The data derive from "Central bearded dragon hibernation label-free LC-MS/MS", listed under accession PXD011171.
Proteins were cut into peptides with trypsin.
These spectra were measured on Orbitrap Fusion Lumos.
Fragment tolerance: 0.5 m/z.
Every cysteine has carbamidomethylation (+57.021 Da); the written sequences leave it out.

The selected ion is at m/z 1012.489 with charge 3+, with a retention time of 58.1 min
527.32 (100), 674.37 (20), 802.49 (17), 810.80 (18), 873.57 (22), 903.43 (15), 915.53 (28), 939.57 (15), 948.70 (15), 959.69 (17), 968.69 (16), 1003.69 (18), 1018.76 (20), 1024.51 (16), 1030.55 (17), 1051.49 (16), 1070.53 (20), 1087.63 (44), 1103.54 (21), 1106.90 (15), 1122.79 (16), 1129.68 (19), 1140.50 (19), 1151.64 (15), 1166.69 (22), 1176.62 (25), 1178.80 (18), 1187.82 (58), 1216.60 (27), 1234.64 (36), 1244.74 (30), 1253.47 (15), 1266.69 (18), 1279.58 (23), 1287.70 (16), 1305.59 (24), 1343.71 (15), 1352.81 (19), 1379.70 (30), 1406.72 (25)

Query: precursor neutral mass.
Multiplying (m/z − 1.00728) by 3 gives a neutral mass of 3034.445 Da.

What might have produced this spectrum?
TTESENPIEDNKGTLTAFGDLKFPPNAE
Match confidence: 99%

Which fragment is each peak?
527.32 is y5; 674.37 is y6; 802.49 is y7; 915.53 is y8; 1030.55 is y9; 1087.63 is y10; 1234.64 is y11; 1305.59 is y12; 1406.72 is y13; 810.80 is y15++; 903.43 is y17++; 1187.82 is y22++; 1244.74 is y23++; 1352.81 is y25++; 1003.69 is b19++; 1070.53 is y10-NH3; 1216.60 is y11-H2O; 1287.70 is y12-H2O; 1178.80 is y22-H2O++